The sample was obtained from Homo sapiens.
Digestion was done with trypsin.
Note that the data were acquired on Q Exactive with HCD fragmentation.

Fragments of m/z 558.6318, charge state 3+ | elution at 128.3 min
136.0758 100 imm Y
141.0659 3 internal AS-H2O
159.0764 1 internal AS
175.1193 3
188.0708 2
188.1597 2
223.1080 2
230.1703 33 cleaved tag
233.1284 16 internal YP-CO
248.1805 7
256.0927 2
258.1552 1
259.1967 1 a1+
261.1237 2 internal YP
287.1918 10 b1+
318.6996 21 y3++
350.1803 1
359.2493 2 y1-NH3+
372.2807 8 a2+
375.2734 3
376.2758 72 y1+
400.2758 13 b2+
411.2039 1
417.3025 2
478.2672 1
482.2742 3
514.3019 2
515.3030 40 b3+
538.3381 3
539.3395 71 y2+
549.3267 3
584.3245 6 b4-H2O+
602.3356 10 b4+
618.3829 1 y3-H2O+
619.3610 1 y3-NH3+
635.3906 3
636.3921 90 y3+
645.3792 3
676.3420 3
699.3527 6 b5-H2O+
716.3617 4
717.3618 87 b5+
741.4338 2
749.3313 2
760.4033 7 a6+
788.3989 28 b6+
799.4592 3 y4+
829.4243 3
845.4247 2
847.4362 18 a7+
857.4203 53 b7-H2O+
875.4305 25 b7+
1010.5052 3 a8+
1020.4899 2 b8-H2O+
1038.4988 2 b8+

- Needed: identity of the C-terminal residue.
  K (lysine).

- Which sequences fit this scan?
  1. (+229.16)-GIDSDASYPYK(+229.16) | near certain, 99%

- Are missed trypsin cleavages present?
  No missed cleavages.

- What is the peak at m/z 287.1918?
  mz=287.1918; ion=b1+; description=the first residue (G), charge 1+

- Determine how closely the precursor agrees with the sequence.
  The m/z should be 558.6311 in theory, so the error is +1.3 ppm.

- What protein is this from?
  Cathepsin S (CTSS, P25774), residues 197 to 207.